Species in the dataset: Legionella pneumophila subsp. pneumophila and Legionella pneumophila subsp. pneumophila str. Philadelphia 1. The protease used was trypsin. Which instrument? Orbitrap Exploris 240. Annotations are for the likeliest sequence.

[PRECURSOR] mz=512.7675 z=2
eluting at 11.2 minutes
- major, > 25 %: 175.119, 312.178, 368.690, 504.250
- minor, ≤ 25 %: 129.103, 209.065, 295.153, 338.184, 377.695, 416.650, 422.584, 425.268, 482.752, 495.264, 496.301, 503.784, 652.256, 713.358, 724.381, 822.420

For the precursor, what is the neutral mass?
1023.520 Da, where the mass equals 2 times (m/z − 1.00728).

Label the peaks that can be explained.
mz,ion
175.119,y1
504.250,precursor-NH3++
368.690,y6-H2O++
312.178,y2
295.153,y2-NH3
377.695,y6++
496.301,y4
713.358,b6

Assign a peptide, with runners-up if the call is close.
NREEALHR, 0.99

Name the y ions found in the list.
y1, y2, y4 and y6.